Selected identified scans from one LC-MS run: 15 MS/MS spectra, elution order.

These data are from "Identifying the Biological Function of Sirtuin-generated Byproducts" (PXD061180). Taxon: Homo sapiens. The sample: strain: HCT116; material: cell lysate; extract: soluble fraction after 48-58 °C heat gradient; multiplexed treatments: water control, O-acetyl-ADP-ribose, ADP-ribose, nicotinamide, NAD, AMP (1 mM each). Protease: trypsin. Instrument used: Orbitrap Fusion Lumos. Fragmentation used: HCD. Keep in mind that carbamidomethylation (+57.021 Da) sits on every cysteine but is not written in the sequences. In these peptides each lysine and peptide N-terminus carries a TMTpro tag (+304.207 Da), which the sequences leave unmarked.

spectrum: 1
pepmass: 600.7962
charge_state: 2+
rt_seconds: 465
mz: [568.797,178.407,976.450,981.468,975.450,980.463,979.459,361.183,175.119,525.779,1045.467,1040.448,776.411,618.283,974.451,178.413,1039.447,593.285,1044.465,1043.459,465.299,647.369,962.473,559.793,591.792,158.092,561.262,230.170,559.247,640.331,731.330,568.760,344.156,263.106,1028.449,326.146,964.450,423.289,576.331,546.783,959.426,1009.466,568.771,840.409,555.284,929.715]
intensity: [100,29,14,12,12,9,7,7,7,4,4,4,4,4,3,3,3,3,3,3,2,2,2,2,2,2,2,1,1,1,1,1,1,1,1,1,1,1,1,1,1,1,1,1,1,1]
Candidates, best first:
- TSM(ox)AEGER [90%]
Precursor error: +0.1 ppm
Share of listed intensity explained: 50%
From protein: DNA-directed RNA polymerases I and III subunit RPAC2 (POLR1D, P0DPB6)
Organism: Homo sapiens
Observed mass: 1199.578 Da
Peak labels:
- y_1-NH3, 158.092
- y_1, 175.119
- y_3-NH3, 344.156
- y_3, 361.183
- a_2, 465.299
- y_5, 561.262
- prec-CH4SO²⁺, 568.797
- b_3-CH4SO, 576.331
- prec-H2O²⁺, 591.792
- b_3, 640.331
- b_4-CH4SO, 647.369
- y_7-CH4SO, 731.330
- b_5-CH4SO, 776.411
- b_5, 840.409
- b_7-CH4SO, 962.473

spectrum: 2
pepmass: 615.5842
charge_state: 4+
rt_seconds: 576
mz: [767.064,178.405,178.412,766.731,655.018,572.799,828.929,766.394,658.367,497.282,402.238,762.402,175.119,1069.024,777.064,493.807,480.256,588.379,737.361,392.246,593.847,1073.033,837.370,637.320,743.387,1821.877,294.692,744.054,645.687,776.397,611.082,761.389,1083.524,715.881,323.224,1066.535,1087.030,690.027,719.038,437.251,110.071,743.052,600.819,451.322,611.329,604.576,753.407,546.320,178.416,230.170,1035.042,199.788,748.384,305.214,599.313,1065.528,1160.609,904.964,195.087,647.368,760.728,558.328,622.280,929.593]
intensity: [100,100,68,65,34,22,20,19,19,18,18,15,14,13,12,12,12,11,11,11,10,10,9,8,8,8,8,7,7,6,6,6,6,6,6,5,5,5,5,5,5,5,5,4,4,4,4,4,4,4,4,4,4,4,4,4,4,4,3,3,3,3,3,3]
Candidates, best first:
- SPGTRPEDEAEGKPPQR [99%]
Precursor error: +0.6 ppm
Share of listed intensity explained: 32%
From protein: Sodium- and chloride-dependent taurine transporter (SLC6A6, P31641)
Organism: Homo sapiens
Observed mass: 2458.308 Da
Peak labels:
- y_1, 175.119
- tag ion, 305.214
- b_1, 392.246
- b_5²⁺, 402.238
- y_4-NH3, 480.256
- y_6²⁺, 493.807
- y_4, 497.282
- b_3, 546.320
- y_7²⁺, 558.328
- b_8²⁺, 572.799
- y_8²⁺, 593.847
- prec-H2O⁴⁺, 611.082
- prec-NH3⁴⁺, 611.329
- b_9²⁺, 637.320
- b_4, 647.368
- b_13³⁺, 655.018
- y_9²⁺, 658.367
- y_16³⁺, 690.027
- y_10²⁺, 715.881
- b_11²⁺, 737.361
- b_16³⁺, 762.402
- y_12²⁺, 828.929
- y_5, 929.593

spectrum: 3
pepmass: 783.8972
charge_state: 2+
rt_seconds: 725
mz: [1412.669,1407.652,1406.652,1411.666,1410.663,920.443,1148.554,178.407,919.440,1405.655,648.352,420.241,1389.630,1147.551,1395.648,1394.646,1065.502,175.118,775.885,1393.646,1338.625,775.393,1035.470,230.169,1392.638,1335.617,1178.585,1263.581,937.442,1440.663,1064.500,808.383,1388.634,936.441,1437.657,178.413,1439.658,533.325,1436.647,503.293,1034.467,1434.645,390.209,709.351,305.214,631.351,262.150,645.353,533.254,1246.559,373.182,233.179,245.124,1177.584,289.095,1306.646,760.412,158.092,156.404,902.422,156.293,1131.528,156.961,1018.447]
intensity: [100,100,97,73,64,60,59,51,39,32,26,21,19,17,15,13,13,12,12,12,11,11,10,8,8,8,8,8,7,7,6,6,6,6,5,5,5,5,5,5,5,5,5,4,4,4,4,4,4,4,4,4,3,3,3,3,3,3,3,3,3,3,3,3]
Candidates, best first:
- DLDCQQLQSR [99%]
Precursor error: +0.4 ppm
Share of listed intensity explained: 17%
From protein: Early endosome antigen 1 (EEA1, Q15075)
Organism: Homo sapiens
Observed mass: 1565.780 Da
Peak labels:
- y_1-NH3, 158.092
- y_1, 175.118
- y_2-NH3, 245.124
- y_2, 262.150
- tag ion, 305.214
- y_3-NH3, 373.182
- y_3, 390.209
- b_1, 420.241
- y_4, 503.293
- b_2, 533.325
- y_5, 631.351
- b_3, 648.352
- b_4, 808.383
- y_7-NH3, 902.422
- y_7, 919.440
- b_5, 936.441
- y_8, 1034.467
- b_6, 1064.500
- y_9, 1147.551
- b_7, 1177.584

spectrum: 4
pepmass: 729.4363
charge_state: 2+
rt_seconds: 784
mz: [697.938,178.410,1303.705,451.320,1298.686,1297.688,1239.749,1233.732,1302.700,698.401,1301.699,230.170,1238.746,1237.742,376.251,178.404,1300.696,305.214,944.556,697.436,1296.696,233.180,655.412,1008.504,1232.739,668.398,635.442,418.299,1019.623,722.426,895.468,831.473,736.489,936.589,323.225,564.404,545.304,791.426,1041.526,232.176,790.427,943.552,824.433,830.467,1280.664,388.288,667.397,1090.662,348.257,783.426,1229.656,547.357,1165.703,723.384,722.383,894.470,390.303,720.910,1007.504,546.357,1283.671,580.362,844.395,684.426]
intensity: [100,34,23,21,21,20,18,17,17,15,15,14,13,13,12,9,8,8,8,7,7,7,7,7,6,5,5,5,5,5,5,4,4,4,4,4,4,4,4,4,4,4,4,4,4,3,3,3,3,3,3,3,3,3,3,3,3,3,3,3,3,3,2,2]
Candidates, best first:
- AM(ox)AQTAIK [90%]
Precursor error: +0.8 ppm
Share of listed intensity explained: 14%
From protein: CUGBP Elav-like family member 1 (CELF1, Q92879)
Organism: Homo sapiens
Observed mass: 1456.858 Da
Peak labels:
- tag ion, 305.214
- a_1, 348.257
- b_1, 376.251
- y_1, 451.320
- y_2, 564.404
- y_3, 635.442
- prec-CH4SO²⁺, 697.436
- b_4, 722.383
- y_4, 736.489
- b_6-CH4SO, 830.467
- b_6, 894.470
- b_7-CH4SO, 943.552

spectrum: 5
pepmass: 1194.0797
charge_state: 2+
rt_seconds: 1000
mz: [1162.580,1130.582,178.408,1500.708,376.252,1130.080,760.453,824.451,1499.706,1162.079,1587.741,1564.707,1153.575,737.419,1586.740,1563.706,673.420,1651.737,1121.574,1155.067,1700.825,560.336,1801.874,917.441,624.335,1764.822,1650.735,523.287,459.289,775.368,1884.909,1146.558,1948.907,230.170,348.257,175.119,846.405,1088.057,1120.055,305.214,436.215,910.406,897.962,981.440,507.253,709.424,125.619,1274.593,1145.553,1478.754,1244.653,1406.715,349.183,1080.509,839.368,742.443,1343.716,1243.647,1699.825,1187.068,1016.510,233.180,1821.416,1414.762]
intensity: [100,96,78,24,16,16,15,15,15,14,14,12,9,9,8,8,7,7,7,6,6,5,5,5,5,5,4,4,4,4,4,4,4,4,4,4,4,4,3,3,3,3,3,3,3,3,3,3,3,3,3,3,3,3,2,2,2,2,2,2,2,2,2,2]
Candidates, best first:
- AM(ox)TLSPQEEVAAGQM(ox)ASSSR [90%]
Precursor error: +0.8 ppm
Share of listed intensity explained: 40%
From protein: Transforming acidic coiled-coil-containing protein 3 (TACC3, Q9Y6A5)
Organism: Homo sapiens
Observed mass: 2386.145 Da
Peak labels:
- y_1, 175.119
- tag ion, 305.214
- a_1, 348.257
- y_3, 349.183
- b_1, 376.252
- y_4, 436.215
- b_2-CH4SO, 459.289
- y_5, 507.253
- b_2, 523.287
- b_3-CH4SO, 560.336
- b_3, 624.335
- b_4-CH4SO, 673.420
- a_4, 709.424
- b_4, 737.419
- b_5-CH4SO, 760.453
- y_8-CH4SO, 775.368
- b_5, 824.451
- y_8, 839.368
- y_9-CH4SO, 846.405
- y_9, 910.406
- y_10-CH4SO, 917.441
- y_10, 981.440
- y_11-CH4SO, 1016.510
- y_11, 1080.509
- y_12-CH4SO, 1145.553
- prec-CH4SO²⁺, 1162.079
- b_9-CH4SO, 1243.647
- b_9-CH4SO M+1, 1244.653
- y_13-CH4SO, 1274.593
- b_10, 1406.715
- y_15-CH4SO, 1499.706
- y_15-CH4SO M+1, 1500.708
- y_15, 1563.706
- y_15 M+1, 1564.707
- y_16-CH4SO, 1586.740
- y_16-CH4SO M+1, 1587.741
- y_16, 1650.735
- y_16 M+1, 1651.737
- y_17-CH4SO, 1699.825

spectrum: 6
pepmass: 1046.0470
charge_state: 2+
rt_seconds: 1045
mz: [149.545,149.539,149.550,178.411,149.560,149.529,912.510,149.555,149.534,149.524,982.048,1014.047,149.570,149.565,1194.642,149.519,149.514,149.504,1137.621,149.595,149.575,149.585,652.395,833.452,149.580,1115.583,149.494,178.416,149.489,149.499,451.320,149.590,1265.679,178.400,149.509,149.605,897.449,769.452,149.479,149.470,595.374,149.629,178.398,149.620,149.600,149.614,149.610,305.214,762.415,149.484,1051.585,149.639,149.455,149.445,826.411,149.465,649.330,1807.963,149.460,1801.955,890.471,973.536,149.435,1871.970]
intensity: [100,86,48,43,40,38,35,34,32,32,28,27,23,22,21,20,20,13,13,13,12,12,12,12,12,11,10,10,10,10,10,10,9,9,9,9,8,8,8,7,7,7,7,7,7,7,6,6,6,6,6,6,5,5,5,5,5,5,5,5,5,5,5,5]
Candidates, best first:
- M(ox)NM(ox)LAGPQPYGGSK [90%]
Precursor error: +0.4 ppm
Share of listed intensity explained: 19%
From protein: 182 kDa tankyrase-1-binding protein (TNKS1BP1, Q9C0C2)
Organism: Homo sapiens
Observed mass: 2090.079 Da
Peak labels:
- tag ion, 305.214
- y_1, 451.320
- y_3, 595.374
- b_3-CH4SO, 649.330
- y_4, 652.395
- b_4-CH4SO, 762.415
- b_4, 826.411
- b_5-CH4SO, 833.452
- b_6-CH4SO, 890.471
- b_5, 897.449
- y_6, 912.510
- prec-CH4SO²⁺, 1014.047
- b_8-CH4SO, 1115.583
- y_8, 1137.621
- y_9, 1194.642
- y_10, 1265.679

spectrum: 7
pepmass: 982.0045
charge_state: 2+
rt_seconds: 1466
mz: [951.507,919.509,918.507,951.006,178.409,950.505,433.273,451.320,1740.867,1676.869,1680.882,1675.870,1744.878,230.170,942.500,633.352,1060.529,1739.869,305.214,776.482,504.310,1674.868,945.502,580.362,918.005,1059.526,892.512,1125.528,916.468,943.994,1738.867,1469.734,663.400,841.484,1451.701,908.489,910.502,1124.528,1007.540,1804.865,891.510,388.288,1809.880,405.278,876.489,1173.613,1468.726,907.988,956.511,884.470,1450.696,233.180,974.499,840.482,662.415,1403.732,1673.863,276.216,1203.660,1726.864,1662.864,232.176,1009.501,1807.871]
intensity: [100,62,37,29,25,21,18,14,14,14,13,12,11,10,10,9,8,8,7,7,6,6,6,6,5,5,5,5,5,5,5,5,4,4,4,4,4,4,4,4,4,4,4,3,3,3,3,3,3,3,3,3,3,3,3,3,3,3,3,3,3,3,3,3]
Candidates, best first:
- QAEM(ox)LDDLM(ox)EK [90%]
Precursor error: +0.5 ppm
Share of listed intensity explained: 14%
From protein: Adenylate kinase 2, mitochondrial (AK2, P54819)
Organism: Homo sapiens
Observed mass: 1961.994 Da
Peak labels:
- tag ion, 305.214
- a_1, 405.278
- b_1, 433.273
- y_1, 451.320
- b_2, 504.310
- y_2, 580.362
- b_3, 633.352
- y_3-CH4SO, 663.400
- y_4-CH4SO, 776.482
- y_4, 840.482
- y_5-CH4SO, 891.510
- b_7-CH4SO, 1059.526

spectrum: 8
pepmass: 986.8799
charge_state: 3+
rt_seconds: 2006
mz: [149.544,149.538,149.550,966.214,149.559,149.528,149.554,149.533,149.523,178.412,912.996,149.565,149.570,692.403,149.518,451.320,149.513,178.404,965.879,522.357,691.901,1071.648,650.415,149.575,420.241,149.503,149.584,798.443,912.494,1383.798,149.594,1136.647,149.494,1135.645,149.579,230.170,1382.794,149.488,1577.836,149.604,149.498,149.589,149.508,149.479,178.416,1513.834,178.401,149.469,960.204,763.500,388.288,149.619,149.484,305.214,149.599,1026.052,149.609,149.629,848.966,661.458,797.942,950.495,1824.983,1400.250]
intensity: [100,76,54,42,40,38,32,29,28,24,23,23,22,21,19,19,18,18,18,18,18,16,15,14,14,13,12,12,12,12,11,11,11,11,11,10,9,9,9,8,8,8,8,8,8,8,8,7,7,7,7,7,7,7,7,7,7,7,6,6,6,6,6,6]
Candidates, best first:
- DLCSGLKPDTQPQM(ox)IQAK [90%]
Precursor error: +1.4 ppm
Share of listed intensity explained: 23%
From protein: Ribonuclease P protein subunit p29 (POP4, O95707)
Organism: Homo sapiens
Observed mass: 2957.618 Da
Peak labels:
- tag ion, 305.214
- b_1, 420.241
- y_1, 451.320
- y_2, 522.357
- y_3, 650.415
- b_7²⁺, 691.901
- b_7²⁺ M+1, 692.403
- y_4, 763.500
- b_9²⁺, 797.942
- b_9²⁺ M+1, 798.443
- b_11²⁺, 912.494
- b_11²⁺ M+1, 912.996
- b_6, 950.495
- y_7-CH4SO, 1071.648
- y_7, 1135.645
- y_7 M+1, 1136.647
- b_7, 1382.794
- b_7 M+1, 1383.798
- b_9-NH3, 1577.836

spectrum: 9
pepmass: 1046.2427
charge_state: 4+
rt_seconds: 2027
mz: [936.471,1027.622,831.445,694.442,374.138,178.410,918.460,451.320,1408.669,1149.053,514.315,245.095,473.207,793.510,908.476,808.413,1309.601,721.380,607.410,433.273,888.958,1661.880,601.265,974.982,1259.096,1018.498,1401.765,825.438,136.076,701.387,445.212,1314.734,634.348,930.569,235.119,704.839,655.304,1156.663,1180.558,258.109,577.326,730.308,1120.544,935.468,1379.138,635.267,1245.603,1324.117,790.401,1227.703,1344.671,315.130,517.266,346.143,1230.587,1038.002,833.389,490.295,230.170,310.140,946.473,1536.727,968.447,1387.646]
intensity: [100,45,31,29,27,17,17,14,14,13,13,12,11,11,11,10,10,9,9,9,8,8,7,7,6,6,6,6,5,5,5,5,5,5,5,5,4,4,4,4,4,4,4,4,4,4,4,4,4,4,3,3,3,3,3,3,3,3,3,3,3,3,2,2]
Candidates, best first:
- QGSGSSQPM(ox)EVQEGYGFGSGDDPYSSAEPHVSGVK [99%]
Precursor error: +0.0 ppm
Share of listed intensity explained: 90%
From protein: Transcription intermediary factor 1-beta (TRIM28, Q13263)
Organism: Homo sapiens
Observed mass: 4180.942 Da
Peak labels:
- imm. Y, 136.076
- internal PH, 235.119
- internal PM(ox), 245.095
- internal QE, 258.109
- internal QEG, 315.130
- internal PM(ox)E, 374.138
- b_1, 433.273
- y_1, 451.320
- internal PM(ox)EV, 473.207
- b_2, 490.295
- y_7²⁺, 514.315
- b_3, 577.326
- internal PM(ox)EVQ, 601.265
- y_3, 607.410
- b_4, 634.348
- internal PYSSAE, 635.267
- y_4, 694.442
- y_11²⁺, 701.387
- b_5, 721.380
- internal PM(ox)EVQE, 730.308
- b_6-H2O, 790.401
- y_5, 793.510
- b_6, 808.413
- y_13²⁺, 831.445
- y_14²⁺, 888.958
- a_7, 908.476
- b_7-H2O, 918.460
- y_6, 930.569
- b_7, 936.471
- y_15²⁺, 946.473
- y_16²⁺, 974.982
- y_17²⁺, 1018.498
- y_7, 1027.622
- y_18-H2O²⁺, 1038.002
- y_19²⁺, 1120.544
- y_20²⁺, 1149.053
- y_8, 1156.663
- b_9, 1180.558
- y_9, 1227.703
- y_21²⁺, 1230.587
- b_10-CH4SO, 1245.603
- y_22²⁺, 1259.096
- b_10, 1309.601
- y_10, 1314.734
- b_11-CH4SO, 1344.671
- y_24-NH3²⁺, 1379.138
- y_24²⁺, 1387.646
- y_11, 1401.765
- b_11, 1408.669
- b_12, 1536.727
- y_13, 1661.880

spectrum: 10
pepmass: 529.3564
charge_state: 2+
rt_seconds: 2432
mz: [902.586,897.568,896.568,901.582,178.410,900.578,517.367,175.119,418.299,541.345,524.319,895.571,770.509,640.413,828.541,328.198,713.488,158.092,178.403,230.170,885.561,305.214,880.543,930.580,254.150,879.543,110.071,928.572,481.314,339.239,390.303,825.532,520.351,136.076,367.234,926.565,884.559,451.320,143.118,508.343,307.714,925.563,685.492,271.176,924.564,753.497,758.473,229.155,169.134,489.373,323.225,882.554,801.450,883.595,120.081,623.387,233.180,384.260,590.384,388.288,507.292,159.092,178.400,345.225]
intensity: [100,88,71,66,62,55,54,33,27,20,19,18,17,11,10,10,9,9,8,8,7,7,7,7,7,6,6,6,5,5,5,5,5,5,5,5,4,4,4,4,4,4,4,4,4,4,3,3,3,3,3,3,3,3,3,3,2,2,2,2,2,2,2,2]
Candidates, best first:
- LVPVGLR [95%]
Precursor error: +0.2 ppm
Share of listed intensity explained: 29%
From protein: Sodium/myo-inositol cotransporter (SLC5A3, P53794)
Organism: Homo sapiens
Observed mass: 1056.698 Da
Peak labels:
- y_1-NH3, 158.092
- y_1, 175.119
- internal PVG, 254.150
- y_5²⁺, 271.176
- tag ion, 305.214
- y_3-NH3, 328.198
- y_3, 345.225
- internal PVGL, 367.234
- a_1, 390.303
- b_1, 418.299
- a_2, 489.373
- b_2, 517.367
- prec-H2O²⁺, 520.351
- y_5-NH3, 524.319
- y_5, 541.345
- y_6-NH3, 623.387
- y_6, 640.413
- a_4, 685.492
- b_4, 713.488
- b_5, 770.509
- b_6, 883.595

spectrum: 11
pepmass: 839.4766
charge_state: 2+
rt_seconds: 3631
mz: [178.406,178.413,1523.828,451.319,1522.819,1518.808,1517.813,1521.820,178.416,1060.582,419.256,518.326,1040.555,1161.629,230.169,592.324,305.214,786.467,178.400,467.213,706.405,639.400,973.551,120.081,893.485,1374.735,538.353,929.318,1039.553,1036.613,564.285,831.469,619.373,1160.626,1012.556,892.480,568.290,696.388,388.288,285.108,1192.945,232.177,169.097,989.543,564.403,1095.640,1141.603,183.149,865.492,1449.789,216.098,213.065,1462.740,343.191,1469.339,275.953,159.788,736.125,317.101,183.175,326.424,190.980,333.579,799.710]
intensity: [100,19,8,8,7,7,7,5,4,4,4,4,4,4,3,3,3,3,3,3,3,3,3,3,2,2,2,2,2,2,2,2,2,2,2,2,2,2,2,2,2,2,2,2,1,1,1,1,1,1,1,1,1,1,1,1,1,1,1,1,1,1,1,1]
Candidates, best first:
- NVTSWFTSK [90%]
Precursor error: +0.2 ppm
Share of listed intensity explained: 15%
From protein: Phosphatidylinositol 3,4,5-trisphosphate 5-phosphatase 2 (INPPL1, O15357)
Organism: Homo sapiens
Observed mass: 1676.939 Da
Peak labels:
- imm. F, 120.081
- tag ion, 305.214
- b_1, 419.256
- y_1, 451.319
- b_2, 518.326
- y_2, 538.353
- b_3, 619.373
- y_3, 639.400
- b_4, 706.405
- y_4, 786.467
- b_5, 892.480
- b_6, 1039.553
- y_7, 1160.626

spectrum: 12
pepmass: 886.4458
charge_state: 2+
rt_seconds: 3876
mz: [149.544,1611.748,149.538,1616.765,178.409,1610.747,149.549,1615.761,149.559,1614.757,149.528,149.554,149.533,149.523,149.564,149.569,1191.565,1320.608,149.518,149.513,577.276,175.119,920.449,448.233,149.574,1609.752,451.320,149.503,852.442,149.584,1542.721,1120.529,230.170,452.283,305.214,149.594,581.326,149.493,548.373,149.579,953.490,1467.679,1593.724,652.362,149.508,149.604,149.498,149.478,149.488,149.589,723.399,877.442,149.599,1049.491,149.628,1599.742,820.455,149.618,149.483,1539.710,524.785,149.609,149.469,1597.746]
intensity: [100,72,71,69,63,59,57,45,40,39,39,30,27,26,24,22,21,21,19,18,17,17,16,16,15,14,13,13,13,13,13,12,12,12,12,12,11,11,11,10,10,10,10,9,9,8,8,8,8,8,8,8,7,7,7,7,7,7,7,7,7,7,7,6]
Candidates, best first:
- FEAAETLEEAAMR [99%]
Precursor error: -0.7 ppm
Share of listed intensity explained: 16%
From protein: Kinesin light chain 1 (KLC1, Q07866)
Organism: Homo sapiens
Observed mass: 1770.877 Da
Peak labels:
- y_1, 175.119
- tag ion, 305.214
- y_4, 448.233
- b_1, 452.283
- y_5, 577.276
- b_2, 581.326
- b_3, 652.362
- b_4, 723.399
- b_5, 852.442
- prec-H2O²⁺, 877.442
- y_8, 920.449
- b_6, 953.490
- y_9, 1049.491
- y_10, 1120.529
- y_11, 1191.565
- y_12, 1320.608

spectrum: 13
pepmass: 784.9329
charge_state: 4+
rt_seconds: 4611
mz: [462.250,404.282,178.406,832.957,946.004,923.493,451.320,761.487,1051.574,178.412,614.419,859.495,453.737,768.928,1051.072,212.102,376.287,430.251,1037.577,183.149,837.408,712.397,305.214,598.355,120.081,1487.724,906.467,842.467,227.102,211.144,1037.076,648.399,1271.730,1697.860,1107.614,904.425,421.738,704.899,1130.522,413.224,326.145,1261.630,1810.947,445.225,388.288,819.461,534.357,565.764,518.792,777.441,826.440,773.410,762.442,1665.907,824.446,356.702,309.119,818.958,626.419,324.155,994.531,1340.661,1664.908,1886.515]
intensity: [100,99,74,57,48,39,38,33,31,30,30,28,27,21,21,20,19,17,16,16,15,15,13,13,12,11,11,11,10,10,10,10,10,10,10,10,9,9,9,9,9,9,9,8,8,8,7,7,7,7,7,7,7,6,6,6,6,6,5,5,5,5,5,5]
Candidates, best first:
- VPLFPENGLHQQPEPLLPNNM(ox)K [99%]
Precursor error: -0.4 ppm
Share of listed intensity explained: 73%
From protein: NEDD4-binding protein 1 (N4BP1, O75113)
Organism: Homo sapiens
Observed mass: 3135.702 Da
Peak labels:
- imm. F, 120.081
- internal PL-CO, 183.149
- internal PL, 211.144
- internal PN, 212.102
- internal PE, 227.102
- tag ion, 305.214
- internal PEP, 324.155
- internal PNN, 326.145
- y_3²⁺, 356.702
- a_1, 376.287
- b_1, 404.282
- y_5-CH4SO²⁺, 430.251
- y_1, 451.320
- y_5-NH3²⁺, 453.737
- y_5²⁺, 462.250
- y_6²⁺, 518.792
- y_2-CH4SO, 534.357
- y_2, 598.355
- b_3, 614.419
- y_3-CH4SO, 648.399
- b_10²⁺, 704.899
- y_3, 712.397
- b_4, 761.487
- y_4-CH4SO, 762.442
- b_11²⁺, 768.928
- b_12-NH3²⁺, 824.446
- y_4, 826.440
- b_12²⁺, 832.957
- y_5-CH4SO, 859.495
- y_5-NH3, 906.467
- y_5, 923.493
- b_14²⁺, 946.004
- b_15²⁺, 994.531
- b_16²⁺, 1051.072
- b_16²⁺ M+1, 1051.574
- b_17²⁺, 1107.614
- b_9, 1271.730
- b_12, 1664.908
- b_12 M+1, 1665.907

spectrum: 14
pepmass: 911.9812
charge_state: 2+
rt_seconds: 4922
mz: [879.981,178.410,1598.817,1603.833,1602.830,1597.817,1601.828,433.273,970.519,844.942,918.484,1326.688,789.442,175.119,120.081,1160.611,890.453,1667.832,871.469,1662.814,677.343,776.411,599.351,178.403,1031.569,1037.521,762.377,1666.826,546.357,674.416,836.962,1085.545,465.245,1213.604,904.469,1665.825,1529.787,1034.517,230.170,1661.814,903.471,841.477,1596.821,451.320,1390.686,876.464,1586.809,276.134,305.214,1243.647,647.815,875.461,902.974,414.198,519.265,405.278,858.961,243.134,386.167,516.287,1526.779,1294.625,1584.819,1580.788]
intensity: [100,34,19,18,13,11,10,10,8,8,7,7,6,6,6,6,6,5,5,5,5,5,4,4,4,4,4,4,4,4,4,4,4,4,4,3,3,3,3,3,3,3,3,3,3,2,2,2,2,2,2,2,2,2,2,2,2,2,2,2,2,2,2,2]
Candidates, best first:
- QLQDELEM(ox)LVER [90%]
Precursor error: +0.6 ppm
Share of listed intensity explained: 46%
From protein: 26S proteasome non-ATPase regulatory subunit 2 (PSMD2, Q13200)
Organism: Homo sapiens
Observed mass: 1821.948 Da
Peak labels:
- y_1, 175.119
- tag ion, 305.214
- a_1, 405.278
- b_1, 433.273
- b_2, 546.357
- y_5-CH4SO, 599.351
- b_3, 674.416
- b_4, 789.442
- y_7-CH4SO, 841.477
- prec-CH4SO²⁺, 879.981
- prec-H2O²⁺, 902.974
- prec-NH3²⁺, 903.471
- b_5, 918.484
- y_8-CH4SO, 970.519
- b_6, 1031.569
- y_8, 1034.517
- y_9-CH4SO, 1085.545
- b_7, 1160.611
- y_10-CH4SO, 1213.604
- b_8-CH4SO, 1243.647
- y_11-CH4SO, 1326.688
- y_11, 1390.686

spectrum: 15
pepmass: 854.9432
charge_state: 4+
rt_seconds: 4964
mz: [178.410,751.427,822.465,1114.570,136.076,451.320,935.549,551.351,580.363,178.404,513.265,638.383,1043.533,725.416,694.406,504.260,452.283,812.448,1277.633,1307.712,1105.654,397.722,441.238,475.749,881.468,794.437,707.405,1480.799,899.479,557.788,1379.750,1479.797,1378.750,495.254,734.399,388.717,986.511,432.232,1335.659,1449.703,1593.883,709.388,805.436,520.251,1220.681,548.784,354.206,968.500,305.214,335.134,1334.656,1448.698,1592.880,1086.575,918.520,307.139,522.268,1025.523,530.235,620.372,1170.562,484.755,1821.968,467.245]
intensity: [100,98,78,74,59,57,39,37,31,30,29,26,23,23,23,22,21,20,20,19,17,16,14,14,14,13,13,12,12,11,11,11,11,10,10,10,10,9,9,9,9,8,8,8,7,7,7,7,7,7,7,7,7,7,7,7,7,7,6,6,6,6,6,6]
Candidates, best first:
- FVSSSSSGAYGGGYGGVLTASDGLLAGNEK [99%]
Precursor error: +1.3 ppm
Share of listed intensity explained: 72%
From protein: Keratin, type I cytoskeletal 19 (KRT19, P08727)
Organism: Homo sapiens
Observed mass: 3415.744 Da
Peak labels:
- imm. Y, 136.076
- tag ion, 305.214
- internal YGGG, 335.134
- y_1, 451.320
- b_1, 452.283
- b_2, 551.351
- y_2, 580.363
- b_3-H2O, 620.372
- b_3, 638.383
- y_3, 694.406
- b_4-H2O, 707.405
- b_4, 725.416
- y_4-NH3, 734.399
- y_4, 751.427
- b_5-H2O, 794.437
- y_5-NH3, 805.436
- b_5, 812.448
- y_5, 822.465
- b_6-H2O, 881.468
- b_6, 899.479
- y_6-NH3, 918.520
- y_6, 935.549
- b_7-H2O, 968.500
- b_7, 986.511
- b_8-H2O, 1025.523
- b_8, 1043.533
- a_9, 1086.575
- y_8, 1105.654
- b_9, 1114.570
- y_9, 1220.681
- b_10, 1277.633
- y_10, 1307.712
- b_11, 1334.656
- b_11 M+1, 1335.659
- y_11, 1378.750
- y_11 M+1, 1379.750
- b_13, 1448.698
- b_13 M+1, 1449.703
- y_12, 1479.797
- y_12 M+1, 1480.799
- y_13, 1592.880
- y_13 M+1, 1593.883